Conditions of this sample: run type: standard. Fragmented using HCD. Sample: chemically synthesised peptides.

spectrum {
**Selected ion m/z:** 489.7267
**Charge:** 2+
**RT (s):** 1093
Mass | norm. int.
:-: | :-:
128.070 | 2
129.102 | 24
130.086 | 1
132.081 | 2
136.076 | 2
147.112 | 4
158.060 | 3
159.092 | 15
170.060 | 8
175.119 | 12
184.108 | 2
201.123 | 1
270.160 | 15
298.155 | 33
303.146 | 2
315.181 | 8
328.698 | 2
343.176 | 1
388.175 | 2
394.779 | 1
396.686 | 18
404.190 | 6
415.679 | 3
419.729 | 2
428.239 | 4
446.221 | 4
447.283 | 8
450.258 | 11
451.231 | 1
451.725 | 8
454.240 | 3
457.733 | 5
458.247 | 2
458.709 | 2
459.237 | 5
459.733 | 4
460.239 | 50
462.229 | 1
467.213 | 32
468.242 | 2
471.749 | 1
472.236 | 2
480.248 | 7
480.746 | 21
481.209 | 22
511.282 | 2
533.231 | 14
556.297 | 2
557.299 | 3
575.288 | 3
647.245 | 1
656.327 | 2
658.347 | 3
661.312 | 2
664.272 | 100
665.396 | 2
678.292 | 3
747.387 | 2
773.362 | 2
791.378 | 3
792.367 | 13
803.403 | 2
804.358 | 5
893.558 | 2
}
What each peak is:
ion	m/z
y1+	175.119
y3+	404.190
y4+	533.231
y5+	664.272
y6+	792.367
y6++	396.686
b2+	315.181
b3+	446.221
y5-NH3+	647.245
y6-NH3++	388.175
b2-NH3+	298.155
p-NH3++	481.209
immonium W	159.092
Rank 1: WKMENDR (confidence 98%)
Formula: C41H63N13O13S | Theoretical neutral mass: 977.4389 Da | Mass error: -0.1 ppm | Bonds covered: 5 of 6 | Precursor neutral mass: 977.439 Da | Residues the ladder does not order: N5-D6